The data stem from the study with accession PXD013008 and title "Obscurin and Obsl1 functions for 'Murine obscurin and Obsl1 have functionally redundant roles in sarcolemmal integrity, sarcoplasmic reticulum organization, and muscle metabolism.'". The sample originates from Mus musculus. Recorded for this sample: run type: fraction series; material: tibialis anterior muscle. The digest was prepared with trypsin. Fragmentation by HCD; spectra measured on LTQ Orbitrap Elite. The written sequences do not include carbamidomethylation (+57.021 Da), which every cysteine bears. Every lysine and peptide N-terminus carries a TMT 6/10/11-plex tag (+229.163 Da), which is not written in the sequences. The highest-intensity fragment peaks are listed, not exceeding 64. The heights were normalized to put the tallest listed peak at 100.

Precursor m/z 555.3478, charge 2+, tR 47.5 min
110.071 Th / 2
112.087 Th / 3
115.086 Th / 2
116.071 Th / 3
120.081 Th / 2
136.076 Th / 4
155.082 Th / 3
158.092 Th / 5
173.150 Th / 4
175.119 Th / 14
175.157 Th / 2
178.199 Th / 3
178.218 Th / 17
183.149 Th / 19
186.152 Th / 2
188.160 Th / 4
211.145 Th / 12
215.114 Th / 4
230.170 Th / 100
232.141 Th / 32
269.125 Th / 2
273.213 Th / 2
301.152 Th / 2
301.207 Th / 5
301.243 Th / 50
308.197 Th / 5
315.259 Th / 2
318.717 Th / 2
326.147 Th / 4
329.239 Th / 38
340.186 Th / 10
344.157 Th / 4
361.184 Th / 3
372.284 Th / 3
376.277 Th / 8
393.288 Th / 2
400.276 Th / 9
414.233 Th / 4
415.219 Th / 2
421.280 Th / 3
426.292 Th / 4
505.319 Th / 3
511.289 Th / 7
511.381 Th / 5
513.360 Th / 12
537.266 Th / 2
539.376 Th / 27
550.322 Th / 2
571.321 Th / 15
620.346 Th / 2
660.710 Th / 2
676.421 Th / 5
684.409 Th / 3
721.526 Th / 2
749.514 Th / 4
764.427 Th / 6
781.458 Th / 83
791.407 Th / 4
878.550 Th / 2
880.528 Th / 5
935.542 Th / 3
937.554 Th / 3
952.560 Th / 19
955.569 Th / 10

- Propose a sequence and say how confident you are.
  1. VPLPIEGR (99%)

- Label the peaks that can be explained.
  175.119: y1 +R, 232.141: y2 +G, 361.184: y3 +E, 571.321: y5 +PI, 684.409: y6 +L, 781.458: y7 +P, 329.239: b1 +V, 426.292: b2 +P, 539.376: b3 +L, 749.514: b5 +PI, 878.550: b6 +E, 158.092: y1-17, 215.114: y2-17, 344.157: y3-17, 764.427: y7-17, 301.243: a1, 511.381: a3, 183.149: internal PL-28, 211.145: internal PL, 308.197: internal PLP, 340.186: internal PIE, 421.280: internal PLPI, 550.322: internal PLPIE, 112.087: immonium R-17, 230.170: whole tag